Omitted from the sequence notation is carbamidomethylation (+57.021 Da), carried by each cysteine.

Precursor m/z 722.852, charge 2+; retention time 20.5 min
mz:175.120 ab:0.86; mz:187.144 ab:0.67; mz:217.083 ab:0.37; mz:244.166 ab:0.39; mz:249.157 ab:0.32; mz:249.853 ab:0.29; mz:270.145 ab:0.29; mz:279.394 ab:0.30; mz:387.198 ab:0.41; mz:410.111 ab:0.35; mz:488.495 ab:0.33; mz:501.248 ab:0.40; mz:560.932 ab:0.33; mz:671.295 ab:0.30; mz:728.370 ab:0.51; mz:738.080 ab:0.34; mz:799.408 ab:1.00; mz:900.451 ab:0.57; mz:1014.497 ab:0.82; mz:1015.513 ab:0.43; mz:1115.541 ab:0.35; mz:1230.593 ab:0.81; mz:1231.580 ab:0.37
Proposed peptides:
1. LTDTNTANLNPDR, 0.99
Elemental formula: C58H97N19O24
Theoretical neutral mass: 1443.6954 Da
Bonds covered: 9 of 12
Stretches of unproven order: L1-T2, N8-L9, P11-D12
Fragment assignments:
  175.120 y1
  187.144 a2
  217.083 int TD
  387.198 y3
  501.248 y4
  728.370 y6
  799.408 y7
  900.451 y8
  1014.497 y9
  1115.541 y10
  1230.593 y11

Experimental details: Sample details: organism: Plasmodium falciparum. Peptides were generated by digestion with trypsin. Peptide fragmentation: HCD.